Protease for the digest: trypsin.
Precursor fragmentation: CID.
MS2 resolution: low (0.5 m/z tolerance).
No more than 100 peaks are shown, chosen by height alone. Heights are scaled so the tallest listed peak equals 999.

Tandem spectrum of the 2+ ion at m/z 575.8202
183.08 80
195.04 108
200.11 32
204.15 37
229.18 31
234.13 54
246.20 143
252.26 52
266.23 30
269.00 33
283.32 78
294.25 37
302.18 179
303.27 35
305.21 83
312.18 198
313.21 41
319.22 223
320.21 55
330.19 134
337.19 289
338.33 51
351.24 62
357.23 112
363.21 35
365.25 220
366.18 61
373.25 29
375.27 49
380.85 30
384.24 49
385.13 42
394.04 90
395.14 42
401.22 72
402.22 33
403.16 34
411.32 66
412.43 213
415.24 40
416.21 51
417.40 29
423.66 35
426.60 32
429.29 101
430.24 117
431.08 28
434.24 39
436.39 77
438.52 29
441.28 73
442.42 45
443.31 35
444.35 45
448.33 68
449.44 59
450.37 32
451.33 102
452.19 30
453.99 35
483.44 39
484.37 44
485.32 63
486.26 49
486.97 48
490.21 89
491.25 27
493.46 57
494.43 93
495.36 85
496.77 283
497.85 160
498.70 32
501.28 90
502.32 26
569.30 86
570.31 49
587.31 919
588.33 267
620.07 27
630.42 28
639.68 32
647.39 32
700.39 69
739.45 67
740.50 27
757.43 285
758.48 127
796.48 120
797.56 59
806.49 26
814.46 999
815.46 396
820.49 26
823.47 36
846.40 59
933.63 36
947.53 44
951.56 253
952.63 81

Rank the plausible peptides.
AQHGGIPK[Carbamidomethyl]TGK, highly likely, 90%

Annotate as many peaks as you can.
183.08 b2-NH3+, 200.11 b2+, 204.15 y2+, 305.21 y3+, 319.22 b3-H2O+, 337.19 b3+, 394.04 b4+, 434.24 b5-NH3+, 451.33 b5+, 452.19 b5+ M+1, 490.21 y4+, 491.25 y4+ M+1, 569.30 y5-H2O+, 587.31 y5+, 588.33 y5+ M+1, 700.39 y6+, 739.45 y7-H2O+, 757.43 y7+, 758.48 y7+ M+1, 796.48 y8-H2O+, 797.56 y8-H2O+ M+1, 814.46 y8+, 815.46 y8+ M+1, 846.40 b8+, 947.53 b9+, 951.56 y9+, 952.63 y9+ M+1